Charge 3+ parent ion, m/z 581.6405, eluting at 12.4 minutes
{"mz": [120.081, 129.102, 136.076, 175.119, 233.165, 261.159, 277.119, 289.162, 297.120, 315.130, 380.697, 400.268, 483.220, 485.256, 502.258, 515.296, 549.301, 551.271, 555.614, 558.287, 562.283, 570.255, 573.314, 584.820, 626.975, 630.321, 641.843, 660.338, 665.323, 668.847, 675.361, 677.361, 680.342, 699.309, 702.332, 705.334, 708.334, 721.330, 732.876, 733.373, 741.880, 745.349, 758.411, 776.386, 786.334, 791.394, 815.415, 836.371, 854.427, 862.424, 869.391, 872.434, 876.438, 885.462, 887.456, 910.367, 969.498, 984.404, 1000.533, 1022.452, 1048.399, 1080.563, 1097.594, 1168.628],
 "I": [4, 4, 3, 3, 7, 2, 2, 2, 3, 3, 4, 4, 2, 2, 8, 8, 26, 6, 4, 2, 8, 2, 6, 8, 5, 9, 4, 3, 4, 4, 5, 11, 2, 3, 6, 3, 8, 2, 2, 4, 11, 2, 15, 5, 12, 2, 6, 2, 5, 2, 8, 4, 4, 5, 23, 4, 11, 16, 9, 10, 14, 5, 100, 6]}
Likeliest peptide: IFEANAPIEKDDRPK - confident
Monoisotopic mass: 1741.8999 Da
Bond coverage: 12 of 14
Source protein: leucine--tRNA ligase (PPAR00522_LOCUS6220, A0A7S0UUZ6)
Protein positions: 33-47
Precursor neutral mass: 1741.900 Da
Stretches of unproven order: R13-K15
Fragment ions: {"400.268": "y3", "515.296": "y4", "630.321": "y5", "758.411": "y6", "887.456": "y7", "1000.533": "y8", "1097.594": "y9", "549.301": "y9²⁺", "1168.628": "y10", "584.820": "y10²⁺", "641.843": "y11²⁺", "677.361": "y12²⁺", "741.880": "y13²⁺", "815.415": "y14²⁺", "261.159": "b2", "129.102": "y1-H2O", "1080.563": "y9-NH3", "668.847": "y12-NH3²⁺", "732.876": "y13-H2O²⁺", "733.373": "y13-NH3²⁺", "233.165": "a2", "277.119": "internal FE", "297.120": "internal EAN-H2O", "315.130": "internal EAN", "120.081": "immonium F"}

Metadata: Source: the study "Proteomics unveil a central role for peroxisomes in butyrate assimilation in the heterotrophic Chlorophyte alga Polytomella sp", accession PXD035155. Taxonomy: Polytomella sp. SAG 198.80. The sample: strain: SAG 198.80; material: cells; medium: HBP medium with butyrate (1 gC/L); time: exponential growth phase. Cleaved with trypsin. Measurements were performed with Q Exactive HF as the instrument.